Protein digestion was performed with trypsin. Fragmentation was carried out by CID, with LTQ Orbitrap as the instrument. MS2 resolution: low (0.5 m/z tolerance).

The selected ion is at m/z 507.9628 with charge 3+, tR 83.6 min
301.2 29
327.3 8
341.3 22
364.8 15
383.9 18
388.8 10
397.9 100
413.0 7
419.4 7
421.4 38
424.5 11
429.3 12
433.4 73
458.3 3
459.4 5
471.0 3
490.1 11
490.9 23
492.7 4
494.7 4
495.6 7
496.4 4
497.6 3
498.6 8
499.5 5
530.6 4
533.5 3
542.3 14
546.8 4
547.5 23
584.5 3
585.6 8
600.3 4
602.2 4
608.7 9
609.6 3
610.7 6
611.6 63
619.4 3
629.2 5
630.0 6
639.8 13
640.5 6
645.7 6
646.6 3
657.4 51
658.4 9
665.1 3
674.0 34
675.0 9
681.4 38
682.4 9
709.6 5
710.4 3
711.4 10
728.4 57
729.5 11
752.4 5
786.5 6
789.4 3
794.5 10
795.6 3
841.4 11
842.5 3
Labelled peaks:
| m/z | ion |
|---|---|
| 301.2 | y3 or b3 |
| 341.3 | b7 2+ |
| 364.8 | y7 2+ |
| 388.8 | b8-H2O 2+ |
| 397.9 | b8 2+ |
| 421.4 | y8 2+ |
| 424.5 | b9-H2O 2+ |
| 429.3 | y4 |
| 433.4 | b9 2+ |
| 490.9 | b10 2+ |
| 542.3 | y5 |
| 547.5 | b11 2+ |
| 611.6 | y12 2+ or b12 2+ |
| 639.8 | b13 2+ |
| 657.4 | y6 |
| 658.4 | y6 13C |
| 681.4 | b7 |
| 682.4 | b7 13C |
| 711.4 | y7-NH3 |
| 728.4 | y7 |
| 729.5 | y7 13C |
| 794.5 | b8 |
| 795.6 | b8 13C |
| 841.4 | y8 |
| 842.5 | y8 13C |
Leading candidate: SGRPIGILADLQGPK
P(correct): 0.99
Mods: none | Precursor error: -0.6 ppm | Matched intensity: 73% | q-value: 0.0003 | Precursor neutral mass: 1520.867 Da | Residues whose order the peaks leave open: S1-I7, Q12-G13, P14-K15